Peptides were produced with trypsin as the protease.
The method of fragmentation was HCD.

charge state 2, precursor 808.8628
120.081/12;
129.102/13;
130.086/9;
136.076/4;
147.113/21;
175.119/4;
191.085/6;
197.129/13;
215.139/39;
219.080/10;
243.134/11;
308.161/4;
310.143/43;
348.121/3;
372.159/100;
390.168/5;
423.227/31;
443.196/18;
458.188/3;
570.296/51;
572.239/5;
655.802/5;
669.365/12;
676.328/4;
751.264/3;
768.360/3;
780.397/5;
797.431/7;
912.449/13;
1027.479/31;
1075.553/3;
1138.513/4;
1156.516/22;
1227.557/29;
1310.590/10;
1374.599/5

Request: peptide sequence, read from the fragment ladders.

The neutral mass calculated from the precursor m/z 808.8628 and charge 2+ is 1615.711 Da.

Here is the y series, read from the C-terminus and starting from water plus a proton (19.018):
y1 147.113: +128.095 = K
y2 310.143: +163.030 = M(+31.99)
y3 423.227: +113.084 = L/I
y4 570.296: +147.069 = F
y5 669.365: +99.069 = V
y6 797.431: +128.066 = Q
y7 912.449: +115.018 = D
y8 1027.479: +115.030 = D
y9 1156.516: +129.037 = E
y10 1227.557: +71.041 = A
y11 1374.599: +147.042 = M(+15.99)
Subtracting the last y ion from MH+: 242.12 = a gap that could be E + L/I, or K + N, or N + Q

b series, reading in from the N-terminus, initial value a proton (1.007):
b2 243.134: +242.127 = a gap that could be E + L/I, or K + N
b3 390.168: +147.034 = M(+15.99)

Partial sequence: [242.127]M[+15.9949]AEDDQVFLM[+31.9898]K. Each L may be isoleucine.

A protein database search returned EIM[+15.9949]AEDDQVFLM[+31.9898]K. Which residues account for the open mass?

242.127 Da is EI, whose residues add up to 242.127.
The peptide's calculated mass is 1615.711 Da.

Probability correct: 90%
Peak labels: 120.081: imm F, 129.102: y1-18, 130.086: y1-17, 147.113: y1, 191.085: int M[+15.9949]A-28, 215.139: a2, 219.080: int M[+15.9949]A, 243.134: b2, 310.143: y2, 348.121: int M[+15.9949]AE, 372.159: b3-18, 390.168: b3, 423.227: y3, 443.196: b4-18, 458.188: int DDQV, 570.296: y4, 572.239: b5-18, 669.365: y5, 780.397: y6-17, 797.431: y6, 912.449: y7, 1027.479: y8, 1138.513: y9-18, 1156.516: y9, 1227.557: y10, 1310.590: y11-64, 1374.599: y11